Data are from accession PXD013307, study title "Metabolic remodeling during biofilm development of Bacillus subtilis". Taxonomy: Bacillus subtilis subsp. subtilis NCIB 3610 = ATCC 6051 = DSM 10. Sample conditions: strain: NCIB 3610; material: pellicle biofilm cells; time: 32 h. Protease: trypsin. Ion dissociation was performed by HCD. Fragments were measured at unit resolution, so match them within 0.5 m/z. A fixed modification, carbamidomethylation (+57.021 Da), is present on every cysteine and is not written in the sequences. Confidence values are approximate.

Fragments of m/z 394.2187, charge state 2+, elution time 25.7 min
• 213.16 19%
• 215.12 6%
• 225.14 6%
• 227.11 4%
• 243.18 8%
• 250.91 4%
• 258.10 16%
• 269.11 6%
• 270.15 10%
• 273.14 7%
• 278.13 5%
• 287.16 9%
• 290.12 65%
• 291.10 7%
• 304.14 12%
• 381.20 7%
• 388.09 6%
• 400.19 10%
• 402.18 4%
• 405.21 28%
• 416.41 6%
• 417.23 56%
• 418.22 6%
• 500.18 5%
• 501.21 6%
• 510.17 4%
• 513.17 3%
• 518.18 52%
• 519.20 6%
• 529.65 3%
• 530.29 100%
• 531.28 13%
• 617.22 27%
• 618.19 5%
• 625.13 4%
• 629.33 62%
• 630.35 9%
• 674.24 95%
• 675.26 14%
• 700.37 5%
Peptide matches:
#1 LGVIDDR [very strong, 99%]
Formula: C33H58N10O12 | Calculated mass: 786.4236 Da | Precursor error: -0.9 ppm | Bonds covered: 5 of 6 | Precursor neutral mass: 786.423 Da
Peak assignments:
mz,ion
674.24,y6
290.12,y2
518.18,y4
405.21,y3
617.22,y5
675.26,y6 isotope
270.15,b3
273.14,y2-NH3
519.20,y4 isotope
501.21,y4-NH3
388.09,y3-NH3
500.18,y4-H2O
618.19,y5 isotope